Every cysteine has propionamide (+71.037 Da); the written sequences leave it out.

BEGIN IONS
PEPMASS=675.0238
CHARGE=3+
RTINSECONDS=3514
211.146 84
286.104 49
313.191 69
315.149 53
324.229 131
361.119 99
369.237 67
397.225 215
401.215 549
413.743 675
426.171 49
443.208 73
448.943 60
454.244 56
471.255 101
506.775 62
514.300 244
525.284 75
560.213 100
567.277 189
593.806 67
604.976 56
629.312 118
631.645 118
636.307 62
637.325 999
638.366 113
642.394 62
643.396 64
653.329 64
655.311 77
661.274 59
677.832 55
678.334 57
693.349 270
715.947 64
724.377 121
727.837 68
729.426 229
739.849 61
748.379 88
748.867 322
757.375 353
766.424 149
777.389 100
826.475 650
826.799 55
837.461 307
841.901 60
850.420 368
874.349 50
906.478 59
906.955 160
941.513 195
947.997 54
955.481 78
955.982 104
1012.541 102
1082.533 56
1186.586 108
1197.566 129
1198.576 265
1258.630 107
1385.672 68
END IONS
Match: LPLWQQACADPSKIPER
How sure: secure, 99%
Chemical formula: C90H143N25O26S
Precursor mass error: +6.9 ppm
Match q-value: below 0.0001
Protein match: BAR/IMD domain-containing adapter protein 2 (BAIAP2, Q9UQB8)
Precursor neutral mass: 2022.050 Da
What each peak is: b2 = 211.15, y5-NH3^2 = 313.19, b3 = 324.23, internal-CAD = 361.12, internal-PLW = 397.23, y3 = 401.22, y7^2 = 413.74, y8^2 = 471.26, y9^2 = 506.78, y4 = 514.30, internal-PLWQ = 525.28, y14^3 = 567.28, y10^2 = 593.81, y15^3 = 604.98, y11^2 = 629.31, y16^3 = 637.33, b5 = 638.37, y5 = 642.39, y12^2 = 693.35, internal-PLWQQA = 724.38, y6 = 729.43, y13-H2O^2 = 748.38, y13-NH3^2 = 748.87, y13^2 = 757.38, b6 = 766.42, y7 = 826.48, b7 = 837.46, y14-NH3^2 = 841.90, y14^2 = 850.42, y15^2 = 906.96, y8 = 941.51, y16^2 = 955.48, y16^2 M+1 = 955.98, y9 = 1012.54, b9 = 1082.53, y10 = 1186.59, b10 = 1197.57, y12 = 1385.67

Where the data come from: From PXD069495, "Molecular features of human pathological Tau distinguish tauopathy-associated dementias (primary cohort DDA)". Derived from Homo sapiens. Experimental condition: material: cerebral cortex; clinical group: chronic traumatic encephalopathy; extract: sarkosyl-insoluble fraction. The enzyme used for digestion was trypsin. The spectra were recorded on timsTOF Pro.